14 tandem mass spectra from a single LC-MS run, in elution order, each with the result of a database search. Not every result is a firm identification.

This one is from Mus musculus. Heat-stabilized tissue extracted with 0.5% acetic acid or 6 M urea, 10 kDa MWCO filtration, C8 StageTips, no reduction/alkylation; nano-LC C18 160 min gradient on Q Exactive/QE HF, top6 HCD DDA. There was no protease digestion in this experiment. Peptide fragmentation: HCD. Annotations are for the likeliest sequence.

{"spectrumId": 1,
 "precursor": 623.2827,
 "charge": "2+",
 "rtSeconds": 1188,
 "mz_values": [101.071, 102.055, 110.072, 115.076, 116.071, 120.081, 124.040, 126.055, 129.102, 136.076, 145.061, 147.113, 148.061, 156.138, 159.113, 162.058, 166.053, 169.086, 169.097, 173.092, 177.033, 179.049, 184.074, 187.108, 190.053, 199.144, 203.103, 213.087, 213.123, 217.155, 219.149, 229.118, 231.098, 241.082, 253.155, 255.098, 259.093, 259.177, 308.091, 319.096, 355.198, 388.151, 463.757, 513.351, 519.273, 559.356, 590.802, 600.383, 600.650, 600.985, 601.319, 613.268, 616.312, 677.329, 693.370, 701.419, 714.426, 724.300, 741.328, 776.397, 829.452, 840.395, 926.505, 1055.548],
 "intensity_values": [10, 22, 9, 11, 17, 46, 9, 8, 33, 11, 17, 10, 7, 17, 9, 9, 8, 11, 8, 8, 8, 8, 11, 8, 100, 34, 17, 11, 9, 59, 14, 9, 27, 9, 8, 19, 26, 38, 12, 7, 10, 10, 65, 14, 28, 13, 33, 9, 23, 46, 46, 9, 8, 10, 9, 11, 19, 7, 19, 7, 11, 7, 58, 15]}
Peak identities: no assignments
ID: unknown

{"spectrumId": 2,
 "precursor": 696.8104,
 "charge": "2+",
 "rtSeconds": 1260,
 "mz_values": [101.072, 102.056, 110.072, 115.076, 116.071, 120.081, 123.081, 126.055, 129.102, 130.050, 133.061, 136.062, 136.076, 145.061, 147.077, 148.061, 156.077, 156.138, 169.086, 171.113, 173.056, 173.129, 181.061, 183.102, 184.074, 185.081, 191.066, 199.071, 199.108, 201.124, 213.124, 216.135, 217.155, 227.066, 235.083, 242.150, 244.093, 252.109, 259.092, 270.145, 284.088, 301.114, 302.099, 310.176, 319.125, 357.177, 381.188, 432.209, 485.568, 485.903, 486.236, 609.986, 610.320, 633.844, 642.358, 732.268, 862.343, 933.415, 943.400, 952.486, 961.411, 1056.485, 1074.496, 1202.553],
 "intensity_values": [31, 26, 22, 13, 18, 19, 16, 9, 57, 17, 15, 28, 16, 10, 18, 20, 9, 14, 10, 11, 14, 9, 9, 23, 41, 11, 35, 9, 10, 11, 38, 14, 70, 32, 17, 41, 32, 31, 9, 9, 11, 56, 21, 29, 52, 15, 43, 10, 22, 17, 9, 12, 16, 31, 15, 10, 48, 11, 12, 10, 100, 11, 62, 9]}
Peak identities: 191.066: y(2) +DG, 319.125: y(3) +Q, 432.209: y(4) +I, 862.343: b(8), 961.411: b(9) +V, 1074.496: b(10) +I, 1202.553: b(11) +Q, 173.056: y(2)-H2O, 301.114: y(3)-H2O, 302.099: y(3)-NH3, 213.124: b(2)-NH3, 270.145: b(3)-NH3, 943.400: b(9)-H2O, 1056.485: b(10)-H2O, 933.415: a(9), 357.177: internal IQD, 101.072: Q immonium, 102.056: E immonium
ID: TKGDSDEEVIQDG
Chance of being right: 90%

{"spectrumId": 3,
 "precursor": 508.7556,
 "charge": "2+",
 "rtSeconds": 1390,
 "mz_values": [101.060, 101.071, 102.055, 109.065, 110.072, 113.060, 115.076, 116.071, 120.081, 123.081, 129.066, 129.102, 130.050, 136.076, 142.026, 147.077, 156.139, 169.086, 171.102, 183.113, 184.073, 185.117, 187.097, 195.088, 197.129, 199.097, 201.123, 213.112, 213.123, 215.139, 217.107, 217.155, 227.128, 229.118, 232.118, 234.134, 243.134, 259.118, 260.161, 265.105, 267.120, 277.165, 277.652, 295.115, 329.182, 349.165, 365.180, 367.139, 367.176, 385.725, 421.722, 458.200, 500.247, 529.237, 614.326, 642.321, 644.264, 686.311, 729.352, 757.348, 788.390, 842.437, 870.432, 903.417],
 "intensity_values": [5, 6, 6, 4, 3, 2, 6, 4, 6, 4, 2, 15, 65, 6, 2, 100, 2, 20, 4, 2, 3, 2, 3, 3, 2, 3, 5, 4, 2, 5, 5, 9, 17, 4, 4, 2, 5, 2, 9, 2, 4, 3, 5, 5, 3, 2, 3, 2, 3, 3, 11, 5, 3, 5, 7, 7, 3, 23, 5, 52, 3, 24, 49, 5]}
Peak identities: 147.077: y(1) +Q, 260.161: y(2) +L, 788.390: y(7), 903.417: y(8) +D, 229.118: b(2) +LD, 500.247: b(4) +DR, 686.311: b(6) +AD, 757.348: b(7) +A, 870.432: b(8) +L, 129.066: y(1)-H2O, 130.050: y(1)-NH3, 243.134: y(2)-NH3, 201.123: a(2), 729.352: a(7), 842.437: a(8), 458.200: internal DDRA, 101.071: Q immonium
ID: LDDRADALQ
Chance of being right: 95%

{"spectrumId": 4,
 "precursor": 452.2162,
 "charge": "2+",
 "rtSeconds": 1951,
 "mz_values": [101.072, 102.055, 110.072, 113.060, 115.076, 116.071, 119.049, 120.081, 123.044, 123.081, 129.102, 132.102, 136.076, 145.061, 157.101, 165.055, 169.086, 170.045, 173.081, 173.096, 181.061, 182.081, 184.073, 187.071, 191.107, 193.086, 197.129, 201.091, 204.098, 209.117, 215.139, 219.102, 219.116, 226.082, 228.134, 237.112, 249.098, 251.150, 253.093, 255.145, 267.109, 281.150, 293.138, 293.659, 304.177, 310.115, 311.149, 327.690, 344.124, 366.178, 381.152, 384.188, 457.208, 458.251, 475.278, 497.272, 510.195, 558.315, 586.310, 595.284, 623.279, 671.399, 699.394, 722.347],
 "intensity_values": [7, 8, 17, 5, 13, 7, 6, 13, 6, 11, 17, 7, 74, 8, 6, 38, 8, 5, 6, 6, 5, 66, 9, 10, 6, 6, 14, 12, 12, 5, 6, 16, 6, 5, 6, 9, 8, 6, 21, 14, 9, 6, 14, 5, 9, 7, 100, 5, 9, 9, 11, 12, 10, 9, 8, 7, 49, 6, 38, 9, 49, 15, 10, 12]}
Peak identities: 182.081: y(1) +Y, 281.150: y(2) +V, 253.093: b(2) +DH, 310.115: b(3) +G, 381.152: b(4) +A, 510.195: b(5) +E, 623.279: b(6) +I, 722.347: b(7) +V, 595.284: a(6), 102.055: E immonium, 110.072: H immonium, 136.076: Y immonium
ID: DHGAEIVY
Chance of being right: 95%

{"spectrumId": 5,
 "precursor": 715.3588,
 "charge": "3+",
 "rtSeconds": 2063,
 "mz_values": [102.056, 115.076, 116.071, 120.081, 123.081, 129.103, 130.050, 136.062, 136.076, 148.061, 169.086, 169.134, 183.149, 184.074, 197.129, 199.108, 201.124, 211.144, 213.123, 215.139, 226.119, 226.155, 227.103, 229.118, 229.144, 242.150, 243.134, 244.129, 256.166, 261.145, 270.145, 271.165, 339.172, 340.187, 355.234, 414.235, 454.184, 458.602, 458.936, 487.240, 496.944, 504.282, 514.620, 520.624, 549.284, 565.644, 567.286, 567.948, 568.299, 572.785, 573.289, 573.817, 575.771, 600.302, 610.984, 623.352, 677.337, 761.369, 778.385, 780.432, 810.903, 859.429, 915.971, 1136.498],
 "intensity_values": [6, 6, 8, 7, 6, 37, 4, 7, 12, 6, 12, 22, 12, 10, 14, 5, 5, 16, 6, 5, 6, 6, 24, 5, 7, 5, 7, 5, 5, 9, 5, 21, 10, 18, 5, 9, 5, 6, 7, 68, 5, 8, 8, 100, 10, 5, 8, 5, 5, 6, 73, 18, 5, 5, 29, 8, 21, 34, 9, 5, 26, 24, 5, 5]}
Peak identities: no assignments
ID: not identified

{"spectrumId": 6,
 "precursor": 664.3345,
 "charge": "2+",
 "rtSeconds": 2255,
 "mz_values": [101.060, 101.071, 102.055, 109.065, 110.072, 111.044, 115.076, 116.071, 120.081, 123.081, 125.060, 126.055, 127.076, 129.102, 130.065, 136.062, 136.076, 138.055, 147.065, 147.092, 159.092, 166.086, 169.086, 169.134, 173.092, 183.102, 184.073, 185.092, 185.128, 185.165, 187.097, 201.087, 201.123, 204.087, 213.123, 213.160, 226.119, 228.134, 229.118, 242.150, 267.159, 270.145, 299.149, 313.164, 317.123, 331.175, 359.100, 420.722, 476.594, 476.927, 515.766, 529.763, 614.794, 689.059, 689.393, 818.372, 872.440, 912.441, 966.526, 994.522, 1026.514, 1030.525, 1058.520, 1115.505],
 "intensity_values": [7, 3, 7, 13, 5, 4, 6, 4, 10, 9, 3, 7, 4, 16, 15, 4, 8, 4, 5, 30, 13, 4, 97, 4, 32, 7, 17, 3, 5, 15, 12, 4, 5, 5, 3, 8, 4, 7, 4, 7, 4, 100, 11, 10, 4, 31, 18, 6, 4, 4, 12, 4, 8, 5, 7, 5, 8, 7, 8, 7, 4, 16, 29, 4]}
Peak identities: no assignments
ID: no reliable match

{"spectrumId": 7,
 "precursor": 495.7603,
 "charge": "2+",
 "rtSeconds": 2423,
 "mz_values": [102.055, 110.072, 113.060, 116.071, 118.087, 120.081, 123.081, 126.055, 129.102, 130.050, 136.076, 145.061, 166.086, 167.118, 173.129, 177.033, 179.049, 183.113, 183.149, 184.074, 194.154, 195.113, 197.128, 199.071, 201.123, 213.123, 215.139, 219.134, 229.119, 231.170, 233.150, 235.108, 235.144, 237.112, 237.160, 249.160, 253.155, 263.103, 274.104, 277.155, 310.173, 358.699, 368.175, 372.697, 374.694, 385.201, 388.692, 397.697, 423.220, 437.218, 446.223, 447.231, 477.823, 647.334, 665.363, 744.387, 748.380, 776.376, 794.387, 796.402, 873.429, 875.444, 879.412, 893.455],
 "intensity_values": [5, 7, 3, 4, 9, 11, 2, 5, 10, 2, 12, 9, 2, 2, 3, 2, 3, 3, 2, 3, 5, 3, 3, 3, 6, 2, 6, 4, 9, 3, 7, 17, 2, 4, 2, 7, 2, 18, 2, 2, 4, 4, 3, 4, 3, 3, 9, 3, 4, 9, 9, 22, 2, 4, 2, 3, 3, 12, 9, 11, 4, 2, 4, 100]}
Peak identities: 118.087: y(1) +V, 665.363: y(5), 796.402: y(6) +M, 893.455: y(7) +P, 447.231: y(7)^2, 195.113: b(2) +PP, 744.387: b(6), 372.697: b(6)^2, 873.429: b(7) +E, 437.218: b(7)^2, 229.119: y(2)-H2O, 875.444: y(7)-H2O, 167.118: a(2), 385.201: internal PMR, 647.334: internal PMRVY, 776.376: internal PMRVYE, 102.055: E immonium, 136.076: Y immonium
ID: PPMRVYEV
Chance of being right: 90%

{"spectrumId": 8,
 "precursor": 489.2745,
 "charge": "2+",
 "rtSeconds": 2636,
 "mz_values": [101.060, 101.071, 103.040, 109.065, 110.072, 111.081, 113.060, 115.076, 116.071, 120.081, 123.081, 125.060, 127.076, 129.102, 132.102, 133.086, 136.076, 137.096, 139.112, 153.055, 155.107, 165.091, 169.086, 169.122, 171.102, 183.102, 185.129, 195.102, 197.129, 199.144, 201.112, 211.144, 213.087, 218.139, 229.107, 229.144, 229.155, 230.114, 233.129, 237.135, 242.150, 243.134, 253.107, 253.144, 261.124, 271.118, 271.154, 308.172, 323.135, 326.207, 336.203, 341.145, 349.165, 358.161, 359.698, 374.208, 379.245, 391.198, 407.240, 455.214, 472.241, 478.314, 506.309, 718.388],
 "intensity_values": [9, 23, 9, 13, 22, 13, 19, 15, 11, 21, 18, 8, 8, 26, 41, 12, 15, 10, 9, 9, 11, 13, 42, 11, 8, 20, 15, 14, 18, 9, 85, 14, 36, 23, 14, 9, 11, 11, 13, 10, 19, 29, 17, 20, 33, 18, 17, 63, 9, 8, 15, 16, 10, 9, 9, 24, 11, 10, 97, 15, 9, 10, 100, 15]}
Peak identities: no assignments
ID: unidentified

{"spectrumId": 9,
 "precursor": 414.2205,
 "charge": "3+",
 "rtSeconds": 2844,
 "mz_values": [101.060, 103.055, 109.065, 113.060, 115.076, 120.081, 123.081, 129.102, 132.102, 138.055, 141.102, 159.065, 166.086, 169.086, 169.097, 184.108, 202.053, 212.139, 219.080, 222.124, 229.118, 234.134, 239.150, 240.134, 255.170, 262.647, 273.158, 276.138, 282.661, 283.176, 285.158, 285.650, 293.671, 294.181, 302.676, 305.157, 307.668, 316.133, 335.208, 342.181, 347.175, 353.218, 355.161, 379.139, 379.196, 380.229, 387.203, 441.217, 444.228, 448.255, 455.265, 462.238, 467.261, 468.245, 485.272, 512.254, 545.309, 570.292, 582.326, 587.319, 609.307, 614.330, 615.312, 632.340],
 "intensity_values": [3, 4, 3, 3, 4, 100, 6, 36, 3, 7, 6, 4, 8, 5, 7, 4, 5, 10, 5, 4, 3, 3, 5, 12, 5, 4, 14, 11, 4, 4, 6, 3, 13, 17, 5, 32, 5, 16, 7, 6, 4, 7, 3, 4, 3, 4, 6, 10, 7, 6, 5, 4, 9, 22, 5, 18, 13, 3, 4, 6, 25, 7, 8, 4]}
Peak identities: no assignments
ID: unidentified

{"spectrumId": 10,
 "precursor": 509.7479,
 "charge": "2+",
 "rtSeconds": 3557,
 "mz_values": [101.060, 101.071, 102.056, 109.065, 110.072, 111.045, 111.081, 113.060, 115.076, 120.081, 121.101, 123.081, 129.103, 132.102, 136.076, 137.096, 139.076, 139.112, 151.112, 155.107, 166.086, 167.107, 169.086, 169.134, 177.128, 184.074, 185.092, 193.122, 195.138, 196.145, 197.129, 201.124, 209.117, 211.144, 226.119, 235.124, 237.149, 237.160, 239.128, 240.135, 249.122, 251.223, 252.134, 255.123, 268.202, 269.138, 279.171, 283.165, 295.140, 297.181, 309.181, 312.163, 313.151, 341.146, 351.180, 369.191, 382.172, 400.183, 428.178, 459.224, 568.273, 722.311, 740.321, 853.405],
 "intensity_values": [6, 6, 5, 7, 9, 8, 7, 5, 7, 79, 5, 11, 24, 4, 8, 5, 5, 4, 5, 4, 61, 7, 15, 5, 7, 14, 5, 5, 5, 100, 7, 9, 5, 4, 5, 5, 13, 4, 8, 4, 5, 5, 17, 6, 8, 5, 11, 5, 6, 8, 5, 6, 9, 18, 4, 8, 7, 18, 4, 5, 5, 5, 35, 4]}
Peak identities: no assignments
ID: no confident match

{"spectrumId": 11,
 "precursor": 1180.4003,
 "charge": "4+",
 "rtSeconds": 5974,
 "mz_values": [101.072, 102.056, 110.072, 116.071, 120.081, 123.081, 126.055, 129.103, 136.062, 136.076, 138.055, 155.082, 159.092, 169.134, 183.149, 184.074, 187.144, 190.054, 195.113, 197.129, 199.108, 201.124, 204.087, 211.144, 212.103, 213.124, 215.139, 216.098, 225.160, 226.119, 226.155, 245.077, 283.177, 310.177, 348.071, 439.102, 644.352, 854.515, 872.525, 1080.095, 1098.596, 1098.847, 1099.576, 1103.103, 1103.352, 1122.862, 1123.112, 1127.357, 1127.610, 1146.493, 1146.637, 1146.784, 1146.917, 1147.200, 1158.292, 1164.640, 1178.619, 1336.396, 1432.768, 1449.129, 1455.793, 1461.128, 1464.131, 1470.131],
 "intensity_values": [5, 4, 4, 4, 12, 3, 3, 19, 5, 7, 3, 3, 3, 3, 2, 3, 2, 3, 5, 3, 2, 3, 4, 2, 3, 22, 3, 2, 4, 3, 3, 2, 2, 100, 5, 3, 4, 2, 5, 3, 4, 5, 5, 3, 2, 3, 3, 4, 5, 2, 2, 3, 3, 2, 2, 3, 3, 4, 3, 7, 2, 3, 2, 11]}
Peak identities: no assignments
ID: not identified

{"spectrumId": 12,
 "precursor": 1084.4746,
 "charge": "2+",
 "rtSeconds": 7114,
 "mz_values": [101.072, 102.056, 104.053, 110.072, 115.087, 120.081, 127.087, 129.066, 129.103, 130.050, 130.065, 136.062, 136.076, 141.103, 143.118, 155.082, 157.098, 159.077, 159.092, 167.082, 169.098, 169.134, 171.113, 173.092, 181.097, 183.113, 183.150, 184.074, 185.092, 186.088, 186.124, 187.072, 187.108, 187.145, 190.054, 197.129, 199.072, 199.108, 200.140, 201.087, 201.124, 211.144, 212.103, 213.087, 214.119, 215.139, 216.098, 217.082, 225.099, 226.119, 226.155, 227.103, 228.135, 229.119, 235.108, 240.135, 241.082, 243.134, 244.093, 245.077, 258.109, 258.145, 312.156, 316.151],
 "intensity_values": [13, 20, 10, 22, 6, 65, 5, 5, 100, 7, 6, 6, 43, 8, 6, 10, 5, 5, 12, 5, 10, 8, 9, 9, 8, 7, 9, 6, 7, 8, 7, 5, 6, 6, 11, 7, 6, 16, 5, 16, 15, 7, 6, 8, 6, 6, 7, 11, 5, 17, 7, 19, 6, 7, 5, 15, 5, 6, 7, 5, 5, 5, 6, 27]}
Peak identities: no assignments
ID: not identified

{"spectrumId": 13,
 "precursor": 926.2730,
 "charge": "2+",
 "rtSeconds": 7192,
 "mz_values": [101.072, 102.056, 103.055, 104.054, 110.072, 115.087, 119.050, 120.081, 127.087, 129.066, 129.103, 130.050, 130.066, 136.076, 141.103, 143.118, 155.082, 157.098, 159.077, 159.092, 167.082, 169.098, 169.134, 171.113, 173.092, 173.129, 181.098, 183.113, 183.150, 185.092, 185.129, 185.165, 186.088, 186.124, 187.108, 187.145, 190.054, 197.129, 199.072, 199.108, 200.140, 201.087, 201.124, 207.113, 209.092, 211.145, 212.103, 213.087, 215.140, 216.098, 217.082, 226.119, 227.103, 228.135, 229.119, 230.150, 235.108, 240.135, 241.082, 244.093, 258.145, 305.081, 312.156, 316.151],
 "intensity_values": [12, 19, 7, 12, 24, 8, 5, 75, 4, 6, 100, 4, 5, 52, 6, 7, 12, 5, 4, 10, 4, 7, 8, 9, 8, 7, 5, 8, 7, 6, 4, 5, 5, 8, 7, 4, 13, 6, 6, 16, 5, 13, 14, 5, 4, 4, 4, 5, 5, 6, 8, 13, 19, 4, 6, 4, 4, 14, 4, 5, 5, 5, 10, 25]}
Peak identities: no assignments
ID: unassigned

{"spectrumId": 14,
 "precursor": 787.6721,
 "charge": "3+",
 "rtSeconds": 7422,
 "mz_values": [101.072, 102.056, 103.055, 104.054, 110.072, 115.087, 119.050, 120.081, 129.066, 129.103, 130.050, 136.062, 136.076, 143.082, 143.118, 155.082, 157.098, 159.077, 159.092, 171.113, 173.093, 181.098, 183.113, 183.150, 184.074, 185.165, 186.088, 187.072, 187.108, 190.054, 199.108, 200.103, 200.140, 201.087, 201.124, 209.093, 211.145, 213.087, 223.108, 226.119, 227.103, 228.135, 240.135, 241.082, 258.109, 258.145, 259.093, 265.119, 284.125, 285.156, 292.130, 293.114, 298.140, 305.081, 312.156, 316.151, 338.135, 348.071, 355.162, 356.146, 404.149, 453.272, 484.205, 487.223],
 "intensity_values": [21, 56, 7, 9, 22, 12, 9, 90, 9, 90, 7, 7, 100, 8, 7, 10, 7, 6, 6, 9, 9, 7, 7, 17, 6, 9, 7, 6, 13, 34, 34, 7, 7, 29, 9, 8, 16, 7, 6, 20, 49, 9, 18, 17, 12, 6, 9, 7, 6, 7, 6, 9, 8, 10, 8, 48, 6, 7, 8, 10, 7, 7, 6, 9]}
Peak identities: no assignments
ID: unassigned